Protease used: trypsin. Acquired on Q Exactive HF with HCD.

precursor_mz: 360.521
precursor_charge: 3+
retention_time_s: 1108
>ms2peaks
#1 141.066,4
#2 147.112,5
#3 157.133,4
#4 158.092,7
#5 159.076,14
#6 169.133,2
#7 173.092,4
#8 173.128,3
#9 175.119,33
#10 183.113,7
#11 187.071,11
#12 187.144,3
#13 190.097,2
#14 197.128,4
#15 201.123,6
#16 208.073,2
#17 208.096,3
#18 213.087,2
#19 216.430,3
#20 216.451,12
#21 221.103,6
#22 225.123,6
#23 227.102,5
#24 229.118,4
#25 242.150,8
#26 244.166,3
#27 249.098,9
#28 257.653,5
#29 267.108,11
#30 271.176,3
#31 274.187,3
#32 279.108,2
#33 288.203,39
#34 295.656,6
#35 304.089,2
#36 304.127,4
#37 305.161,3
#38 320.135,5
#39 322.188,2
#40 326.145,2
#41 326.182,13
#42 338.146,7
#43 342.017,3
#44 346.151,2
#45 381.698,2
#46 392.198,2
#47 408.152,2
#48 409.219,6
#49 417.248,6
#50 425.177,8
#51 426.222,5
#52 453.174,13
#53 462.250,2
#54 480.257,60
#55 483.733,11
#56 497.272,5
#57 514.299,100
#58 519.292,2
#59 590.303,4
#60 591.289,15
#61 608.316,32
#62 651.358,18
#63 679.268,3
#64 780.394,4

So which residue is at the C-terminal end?
Arginine, i.e. R.

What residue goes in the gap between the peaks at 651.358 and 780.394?
A residue mass of 129.043, that of glutamate (E), matches the observed gap of 129.036.

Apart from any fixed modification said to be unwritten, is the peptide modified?
No.

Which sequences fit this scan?
IDAEHPELR [confident]

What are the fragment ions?
| m/z | ion |
|---|---|
| 514.30 | y4 |
| 288.20 | y2 |
| 175.12 | y1 |
| 651.36 | y5 |
| 159.08 | int(DA-CO) |
| 326.18 | y5²⁺ |
| 453.17 | int(DAEH) |
| 267.11 | int(EH) |
| 483.73 | y8²⁺ |
| 187.07 | int(DA) |
| 249.10 | int(EH-H2O) |
| 158.09 | y1-NH3 |
| 338.15 | int(AEH) |
| 417.25 | y3 |
| 201.12 | a2 |
| 426.22 | y7²⁺ |
| 497.27 | y4-NH3 |
| 320.14 | int(AEH-H2O) |
| 227.10 | int(PE) |
| 257.65 | y4²⁺ |
| 780.39 | y6 |
| 229.12 | b2 |
| 271.18 | y2-NH3 |
| 381.70 | y6-H2O²⁺ |